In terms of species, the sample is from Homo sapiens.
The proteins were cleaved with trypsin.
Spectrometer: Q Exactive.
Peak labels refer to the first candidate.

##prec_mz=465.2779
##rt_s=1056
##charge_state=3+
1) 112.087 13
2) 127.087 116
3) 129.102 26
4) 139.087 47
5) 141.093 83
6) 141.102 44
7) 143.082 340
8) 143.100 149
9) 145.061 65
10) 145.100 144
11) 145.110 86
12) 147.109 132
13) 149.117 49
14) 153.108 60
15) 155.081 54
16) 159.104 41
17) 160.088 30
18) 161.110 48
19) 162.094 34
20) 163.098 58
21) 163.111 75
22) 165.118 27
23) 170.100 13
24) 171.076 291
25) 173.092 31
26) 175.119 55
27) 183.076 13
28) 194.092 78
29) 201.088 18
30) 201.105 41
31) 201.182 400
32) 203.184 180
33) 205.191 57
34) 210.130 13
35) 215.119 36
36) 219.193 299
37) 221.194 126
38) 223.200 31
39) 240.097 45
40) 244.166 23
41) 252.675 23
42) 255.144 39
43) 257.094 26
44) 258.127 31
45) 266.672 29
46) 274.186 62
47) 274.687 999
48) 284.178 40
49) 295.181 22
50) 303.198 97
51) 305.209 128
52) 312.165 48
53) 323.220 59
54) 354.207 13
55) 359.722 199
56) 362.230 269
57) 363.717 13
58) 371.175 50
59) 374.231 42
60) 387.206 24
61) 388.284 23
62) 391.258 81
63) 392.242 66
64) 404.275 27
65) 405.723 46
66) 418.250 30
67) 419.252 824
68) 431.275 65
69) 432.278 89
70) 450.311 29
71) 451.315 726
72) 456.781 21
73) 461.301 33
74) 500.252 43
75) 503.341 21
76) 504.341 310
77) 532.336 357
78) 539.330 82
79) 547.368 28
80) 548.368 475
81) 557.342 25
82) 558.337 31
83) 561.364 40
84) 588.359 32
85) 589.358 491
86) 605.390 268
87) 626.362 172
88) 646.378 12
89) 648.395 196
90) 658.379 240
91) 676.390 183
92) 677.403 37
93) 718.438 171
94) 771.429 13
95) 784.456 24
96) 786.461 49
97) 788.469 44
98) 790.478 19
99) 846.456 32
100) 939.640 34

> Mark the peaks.
127.087,int GP-28
143.082,int P[Oxidation]G-28
145.061,int GS
155.081,int GP
171.076,int P[Oxidation]G
173.092,int SP[Oxidation]-28
183.076,int SP[Oxidation]-18
201.088,int SP[Oxidation]
274.687,y2^2
303.198,y3^2
305.209,intact tag
359.722,y4^2
362.230,b1
391.258,a2
419.252,b2
451.315,y1
504.341,a3
532.336,b3
548.368,y2
561.364,a4
588.359,y3-17
589.358,b4
605.390,y3
648.395,a5
658.379,b5-18
676.390,b5
718.438,y4
771.429,b6-18
846.456,b7

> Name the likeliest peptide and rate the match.
[iTRAQ8plex]-GGLGSP[Oxidation]GPK[iTRAQ8plex]
Probability: 90%
Not ruled out: none in contention

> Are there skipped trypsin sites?
None present.

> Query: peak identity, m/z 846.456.
Peak m/z 846.456 -> b7: the first 7 residues (GGLGSPG), charge 1+.

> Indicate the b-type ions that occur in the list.
b1, b2, b3, b4, b5 and b7.

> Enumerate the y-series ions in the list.
y1, y2, y3 and y4.